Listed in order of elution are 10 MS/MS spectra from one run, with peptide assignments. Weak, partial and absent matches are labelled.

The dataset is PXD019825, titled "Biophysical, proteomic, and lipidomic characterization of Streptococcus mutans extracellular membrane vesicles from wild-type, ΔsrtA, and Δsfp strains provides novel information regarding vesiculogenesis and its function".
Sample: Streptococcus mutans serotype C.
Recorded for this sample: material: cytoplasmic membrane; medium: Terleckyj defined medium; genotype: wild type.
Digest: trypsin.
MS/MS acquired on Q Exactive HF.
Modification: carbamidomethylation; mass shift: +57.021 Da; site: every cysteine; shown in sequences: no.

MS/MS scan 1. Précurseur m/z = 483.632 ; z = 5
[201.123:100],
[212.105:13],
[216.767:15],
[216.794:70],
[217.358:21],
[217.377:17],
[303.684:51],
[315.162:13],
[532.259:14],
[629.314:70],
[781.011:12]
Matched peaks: 201.123 a2, 629.314 y5, 532.259 y4, 315.162 y5++, 212.105 internal PN
Leading candidate: DLVGHGVGPTM[Oxidation]HEEPNVPHYGR
Estimated confidence: 0.60

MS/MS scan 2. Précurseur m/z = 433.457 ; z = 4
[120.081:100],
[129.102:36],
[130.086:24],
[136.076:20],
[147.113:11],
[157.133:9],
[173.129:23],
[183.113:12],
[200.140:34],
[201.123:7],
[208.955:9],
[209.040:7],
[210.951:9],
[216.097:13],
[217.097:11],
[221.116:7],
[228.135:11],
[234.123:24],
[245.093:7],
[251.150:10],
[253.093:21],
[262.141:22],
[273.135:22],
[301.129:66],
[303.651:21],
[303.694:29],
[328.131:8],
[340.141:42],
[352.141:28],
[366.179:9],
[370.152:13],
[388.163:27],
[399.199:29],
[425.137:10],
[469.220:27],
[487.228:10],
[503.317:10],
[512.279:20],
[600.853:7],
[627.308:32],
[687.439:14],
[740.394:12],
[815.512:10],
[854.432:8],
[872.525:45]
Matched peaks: 120.081 immonium F, 301.129 b2, 129.102 y1-H2O, 200.140 internal NL-CO, 627.308 y5, 399.199 y3, 469.220 b4-H2O, 388.163 b3, 130.086 y1-NH3, 262.141 y2, 273.135 a2, 253.093 internal HD, 512.279 y4, 136.076 immonium Y, 370.152 b3-H2O, 740.394 y6, 147.113 y1, 228.135 internal NL, 251.150 internal IH, 487.228 b4, 366.179 internal DIH, 854.432 y7
Leading candidate: HYSVENFNLDIHDK
Estimated confidence: 0.90
Modifications: none | Order taken from the database: H1-Y2, E5-F7

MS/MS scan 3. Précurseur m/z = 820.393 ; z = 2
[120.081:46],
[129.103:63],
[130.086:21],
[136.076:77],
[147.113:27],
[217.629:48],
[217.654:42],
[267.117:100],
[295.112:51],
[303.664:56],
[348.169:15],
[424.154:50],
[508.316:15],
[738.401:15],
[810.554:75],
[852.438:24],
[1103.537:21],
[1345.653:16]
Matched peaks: 267.117 a2, 136.076 immonium Y, 129.103 y1-H2O, 295.112 b2, 424.154 b3, 120.081 immonium F, 147.113 y1, 852.438 y7, 130.086 y1-NH3, 1103.537 y9, 1345.653 y11, 508.316 y4, 738.401 y6
Leading candidate: MYEINHNTELTFK
Estimated confidence: 0.99
Modifications: none | Order taken from the database: M1-Y2, N5-H6, T8-E9, L10-F12

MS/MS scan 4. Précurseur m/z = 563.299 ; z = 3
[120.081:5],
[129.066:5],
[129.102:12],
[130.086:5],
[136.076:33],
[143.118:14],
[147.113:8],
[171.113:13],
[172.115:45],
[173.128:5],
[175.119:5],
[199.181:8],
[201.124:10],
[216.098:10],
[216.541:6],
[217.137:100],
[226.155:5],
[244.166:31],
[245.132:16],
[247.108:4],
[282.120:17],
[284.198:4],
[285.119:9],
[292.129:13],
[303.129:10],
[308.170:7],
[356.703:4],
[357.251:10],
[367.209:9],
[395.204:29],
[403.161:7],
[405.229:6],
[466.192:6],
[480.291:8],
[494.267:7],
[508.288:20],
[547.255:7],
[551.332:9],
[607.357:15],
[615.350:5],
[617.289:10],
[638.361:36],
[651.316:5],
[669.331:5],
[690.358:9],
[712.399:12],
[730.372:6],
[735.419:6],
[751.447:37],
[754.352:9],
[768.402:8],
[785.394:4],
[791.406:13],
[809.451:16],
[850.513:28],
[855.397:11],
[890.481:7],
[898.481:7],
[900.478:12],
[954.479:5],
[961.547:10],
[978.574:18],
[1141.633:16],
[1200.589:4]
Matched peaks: 217.137 a2, 751.447 y7, 638.361 y6, 136.076 immonium Y, 244.166 y2, 395.204 internal ISGH, 850.513 y8, 978.574 y9, 282.120 internal SGH, 1141.633 y10, 245.132 b2, 292.129 internal QY, 129.102 y1-H2O, 961.547 y9-NH3, 303.129 internal SSQ, 357.251 y3, 216.098 internal SQ, 201.124 internal LS, 285.119 internal SSQ-H2O, 551.332 y5, 147.113 y1, 547.255 b5, 308.170 internal GHL, 466.192 internal SSQY, 226.155 y2-H2O, 173.128 internal LS-CO, 130.086 y1-NH3
Leading candidate: MLSSQYQVISGHLPK
Estimated confidence: 0.99
Modifications: none | Order taken from the database: M1-L2, S3-Q5, G11-H12

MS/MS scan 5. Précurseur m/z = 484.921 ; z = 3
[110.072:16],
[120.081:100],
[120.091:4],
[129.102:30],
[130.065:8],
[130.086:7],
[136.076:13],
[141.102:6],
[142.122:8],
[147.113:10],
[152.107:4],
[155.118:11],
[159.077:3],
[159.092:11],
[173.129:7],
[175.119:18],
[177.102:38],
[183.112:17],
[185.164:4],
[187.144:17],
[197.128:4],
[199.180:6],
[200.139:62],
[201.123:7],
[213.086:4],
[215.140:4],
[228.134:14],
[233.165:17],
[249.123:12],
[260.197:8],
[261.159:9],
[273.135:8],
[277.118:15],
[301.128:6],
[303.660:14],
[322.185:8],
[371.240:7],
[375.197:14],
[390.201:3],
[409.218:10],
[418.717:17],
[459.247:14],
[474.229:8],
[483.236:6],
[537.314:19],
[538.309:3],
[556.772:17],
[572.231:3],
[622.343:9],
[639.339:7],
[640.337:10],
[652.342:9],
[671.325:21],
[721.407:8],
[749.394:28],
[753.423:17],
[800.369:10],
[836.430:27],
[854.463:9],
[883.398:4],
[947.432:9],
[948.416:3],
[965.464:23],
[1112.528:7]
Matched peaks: 120.081 immonium F, 200.139 a2, 749.394 y6, 836.430 y7, 965.464 y8, 537.314 y4, 175.119 y1, 233.165 internal IF-CO, 418.717 y7++, 556.772 y9++, 277.118 internal FE, 228.134 b2, 375.197 y6++, 249.123 internal FE-CO, 409.218 y3, 261.159 internal IF, 652.342 y5, 322.185 y2, 474.229 y8-H2O++, 1112.528 y9, 483.236 y8++, 213.086 internal PD, 390.201 internal IFE
Leading candidate: NLIFESPDKSFR
Estimated confidence: 0.99
Modifications: none | Order taken from the database: N1-L2

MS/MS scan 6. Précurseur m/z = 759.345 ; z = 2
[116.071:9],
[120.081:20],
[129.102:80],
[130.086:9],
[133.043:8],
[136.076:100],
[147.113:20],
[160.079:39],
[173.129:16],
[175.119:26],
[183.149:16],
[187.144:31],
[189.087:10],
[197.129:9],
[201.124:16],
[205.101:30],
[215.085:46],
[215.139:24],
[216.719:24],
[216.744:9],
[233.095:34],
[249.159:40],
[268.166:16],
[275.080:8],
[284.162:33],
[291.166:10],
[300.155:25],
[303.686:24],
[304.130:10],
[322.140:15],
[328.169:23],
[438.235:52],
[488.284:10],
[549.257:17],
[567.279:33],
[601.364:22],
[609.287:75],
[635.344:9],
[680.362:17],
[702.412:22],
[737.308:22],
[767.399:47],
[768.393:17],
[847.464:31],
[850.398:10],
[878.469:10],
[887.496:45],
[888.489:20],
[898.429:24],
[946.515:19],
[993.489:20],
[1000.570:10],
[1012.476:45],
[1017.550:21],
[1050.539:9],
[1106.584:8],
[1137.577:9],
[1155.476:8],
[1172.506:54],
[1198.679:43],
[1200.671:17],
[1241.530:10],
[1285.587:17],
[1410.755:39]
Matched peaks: 129.102 y1-H2O, 1172.506 y10, 438.235 y4, 767.399 y7, 215.085 b2-H2O, 1012.476 y9, 233.095 b2, 567.279 y5, 205.101 a2, 898.429 y8, 328.169 b3-H2O, 147.113 y1, 120.081 immonium F, 1285.587 y11, 680.362 y6, 291.166 y3, 130.086 y1-NH3, 133.043 immonium C(cam), 1155.476 y10-NH3
Leading candidate: MTICNMSIEFGSK
Estimated confidence: 0.99
Modifications: only the fixed ones | Order taken from the database: M1-T2, G11-S12

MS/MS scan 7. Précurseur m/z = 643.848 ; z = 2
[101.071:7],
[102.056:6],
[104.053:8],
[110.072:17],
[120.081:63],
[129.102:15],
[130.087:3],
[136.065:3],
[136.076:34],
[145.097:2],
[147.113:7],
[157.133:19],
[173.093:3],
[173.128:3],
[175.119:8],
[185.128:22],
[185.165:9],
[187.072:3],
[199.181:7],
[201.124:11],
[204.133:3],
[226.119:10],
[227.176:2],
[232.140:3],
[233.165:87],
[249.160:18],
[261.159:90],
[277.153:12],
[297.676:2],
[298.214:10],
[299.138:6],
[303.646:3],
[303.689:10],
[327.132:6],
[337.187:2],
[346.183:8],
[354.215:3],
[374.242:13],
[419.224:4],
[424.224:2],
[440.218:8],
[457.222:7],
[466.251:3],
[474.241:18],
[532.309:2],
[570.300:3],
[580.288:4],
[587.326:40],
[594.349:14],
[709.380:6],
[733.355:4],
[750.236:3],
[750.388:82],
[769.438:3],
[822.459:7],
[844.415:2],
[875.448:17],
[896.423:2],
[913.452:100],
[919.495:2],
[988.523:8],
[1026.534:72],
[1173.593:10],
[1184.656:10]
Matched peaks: 913.452 y7, 261.159 b2, 233.165 a2, 750.388 y6, 1026.534 y8, 120.081 immonium F, 587.326 y5, 136.076 immonium Y, 474.241 y4, 249.160 internal LY-CO, 374.242 b3, 277.153 internal LY, 1173.593 y9, 346.183 y3, 175.119 y1, 440.218 internal LYY, 101.071 immonium Q, 327.132 internal YY, 299.138 internal YY-CO, 733.355 y6-NH3, 232.140 y2, 570.300 y5-NH3, 424.224 internal FLY, 896.423 y7-NH3
Leading candidate: LFLYYLQNGR
Estimated confidence: 0.99
Modifications: none | Order taken from the database: none

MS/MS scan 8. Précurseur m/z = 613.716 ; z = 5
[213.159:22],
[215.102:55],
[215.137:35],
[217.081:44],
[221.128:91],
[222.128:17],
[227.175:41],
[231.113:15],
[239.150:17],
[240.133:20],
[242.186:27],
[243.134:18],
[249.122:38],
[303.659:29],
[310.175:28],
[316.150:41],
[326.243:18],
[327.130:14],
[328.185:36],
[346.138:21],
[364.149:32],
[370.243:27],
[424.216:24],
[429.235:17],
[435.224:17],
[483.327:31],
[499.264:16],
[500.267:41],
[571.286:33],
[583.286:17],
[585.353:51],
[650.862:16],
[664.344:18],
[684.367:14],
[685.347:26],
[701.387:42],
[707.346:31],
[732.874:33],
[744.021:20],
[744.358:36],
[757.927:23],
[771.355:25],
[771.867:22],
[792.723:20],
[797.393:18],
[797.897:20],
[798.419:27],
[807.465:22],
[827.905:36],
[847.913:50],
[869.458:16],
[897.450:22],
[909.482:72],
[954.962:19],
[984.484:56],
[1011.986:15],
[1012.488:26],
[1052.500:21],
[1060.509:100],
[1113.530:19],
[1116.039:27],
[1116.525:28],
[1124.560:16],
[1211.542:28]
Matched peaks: 1060.509 y17++, 221.128 a2, 909.482 y7, 847.913 y13++, 316.150 internal TDV, 249.122 b2, 328.185 internal DVL, 571.286 y4, 732.874 y11++, 364.149 b3, 707.346 y17+++, 483.327 internal LIKQ, 310.175 y2, 370.243 internal IKQ, 1116.039 y18-NH3++, 1012.488 y16++ 13C, 424.216 y3, 897.450 y14++, 346.138 b3-H2O, 792.723 y19+++, 797.897 y12++ 13C, 954.962 y15++, 664.344 y10++, 797.393 y12++, 326.243 internal VLI, 429.235 internal TDVL, 1011.986 y16++, 231.113 b2-H2O, 684.367 y5, 327.130 internal PND
Leading candidate: FTDVLIKQPNDVTEHFRDPQIFNYK
Estimated confidence: 0.99
Modifications: none | Order taken from the database: F1-T2, V4-I6, K7-Q8, F16-D18, P19-Q20, Y24-K25
Likely interfering peptide: LEDAIYIMMK, 2+, precursor 613.81. Ions: 243.134 b2, 798.419 y6, 869.458 y7, 984.484 y8, 1113.530 y9

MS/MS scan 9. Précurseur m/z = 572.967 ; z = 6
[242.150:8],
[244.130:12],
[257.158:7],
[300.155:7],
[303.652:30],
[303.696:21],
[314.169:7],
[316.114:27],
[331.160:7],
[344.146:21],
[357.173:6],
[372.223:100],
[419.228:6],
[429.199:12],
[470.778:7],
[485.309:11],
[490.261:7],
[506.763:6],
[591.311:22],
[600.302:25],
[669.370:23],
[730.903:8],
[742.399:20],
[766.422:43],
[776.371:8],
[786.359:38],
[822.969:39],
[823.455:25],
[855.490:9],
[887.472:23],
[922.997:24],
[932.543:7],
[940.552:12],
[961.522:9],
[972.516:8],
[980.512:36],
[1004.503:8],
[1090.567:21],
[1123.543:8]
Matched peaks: 372.223 y3, 786.359 b8, 600.302 b6, 742.399 y6, 244.130 b2, 485.309 y4, 855.490 y7, 1004.503 b19++, 331.160 internal STAA, 257.158 y2-H2O
Leading candidate: KDPSTAADVFSLPHDQLGQLVDSGVIQEIPQK
Estimated confidence: 0.90
Modifications: none | Order taken from the database: K1-D2, P3-A6, A7-D8, V9-Q19, L20-V25, Q27-E28, P30-K32

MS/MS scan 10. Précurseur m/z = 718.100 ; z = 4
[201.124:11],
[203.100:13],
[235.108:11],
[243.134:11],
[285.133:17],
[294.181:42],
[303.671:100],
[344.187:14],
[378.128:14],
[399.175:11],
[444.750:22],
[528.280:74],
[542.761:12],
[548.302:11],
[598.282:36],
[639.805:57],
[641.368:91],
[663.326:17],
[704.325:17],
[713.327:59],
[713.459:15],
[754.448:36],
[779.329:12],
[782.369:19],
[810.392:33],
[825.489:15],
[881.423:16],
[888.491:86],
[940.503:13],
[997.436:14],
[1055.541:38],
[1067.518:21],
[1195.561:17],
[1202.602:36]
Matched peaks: 641.368 y5, 528.280 y4, 713.327 b12++, 639.805 b11-H2O++, 294.181 y2, 1055.541 y9, 1202.602 y10, 754.448 y6, 598.282 b10++, 810.392 b21+++, 1067.518 b9, 782.369 b6, 1195.561 b10, 285.133 b2, 704.325 b12-H2O++, 825.489 y7, 378.128 internal FDD, 940.503 y8, 201.124 internal IS, 235.108 internal SF, 399.175 b3, 243.134 internal EI
Leading candidate: FHNFHVVDAQTEIEFDDAIISFFK
Estimated confidence: 0.99
Modifications: none | Order taken from the database: F1-H2, F4-V6, V7-A9, T11-E12, I13-E14, F23-K24